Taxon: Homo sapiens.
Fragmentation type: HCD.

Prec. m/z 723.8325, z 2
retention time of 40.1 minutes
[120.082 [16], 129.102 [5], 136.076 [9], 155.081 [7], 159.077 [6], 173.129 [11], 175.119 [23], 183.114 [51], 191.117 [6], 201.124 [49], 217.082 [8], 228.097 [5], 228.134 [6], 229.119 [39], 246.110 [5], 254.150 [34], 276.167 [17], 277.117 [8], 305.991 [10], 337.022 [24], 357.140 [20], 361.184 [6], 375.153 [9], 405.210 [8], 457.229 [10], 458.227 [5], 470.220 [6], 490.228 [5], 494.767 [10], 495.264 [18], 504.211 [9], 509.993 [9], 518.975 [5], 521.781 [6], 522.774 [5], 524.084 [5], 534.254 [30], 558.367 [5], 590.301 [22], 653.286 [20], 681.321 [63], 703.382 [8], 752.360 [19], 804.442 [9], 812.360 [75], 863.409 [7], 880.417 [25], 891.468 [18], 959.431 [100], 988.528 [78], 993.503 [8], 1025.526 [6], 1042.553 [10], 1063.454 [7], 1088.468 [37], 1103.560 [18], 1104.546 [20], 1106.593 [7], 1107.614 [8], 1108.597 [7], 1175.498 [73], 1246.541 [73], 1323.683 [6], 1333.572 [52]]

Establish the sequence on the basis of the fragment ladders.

With m/z 723.8325 and charge 2+, the precursor has a neutral mass of 1445.650 Da.

For the y series, read from the C-terminus and start from water plus a proton (19.018):
y1 175.119: +156.101 = R
y2 276.167: +101.048 = T
y3 405.210: +129.043 = E
y4 534.254: +129.044 = E
y5 681.321: +147.067 = F
y6 812.360: +131.039 = M
y7 959.431: +147.071 = F
y8 1088.468: +129.037 = E
y9 1175.498: +87.030 = S
y10 1246.541: +71.043 = A
y11 1333.572: +87.031 = S
Subtracting the last y ion from MH+: 113.09 = L/I

Match = ISASEFMFEETR, mass (calc.) = 1445.650 Da. Caveat: nothing in these steps tells L from I.

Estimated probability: 99%
Ions assigned: {"imm. F": 120.082, "internal-SA": 159.077, "a2": 173.129, "y1": 175.119, "b2-H2O": 183.114, "b2": 201.124, "internal-SE": 217.082, "internal-SAS-H2O": 228.097, "internal-SAS": 246.110, "b3-H2O": 254.150, "y2": 276.167, "internal-EF": 277.117, "internal-SASE": 375.153, "y3": 405.210, "b5-H2O": 470.220, "y4": 534.254, "y5": 681.321, "y6": 812.360, "y7": 959.431, "y8": 1088.468, "y9": 1175.498, "y10": 1246.541, "y11": 1333.572}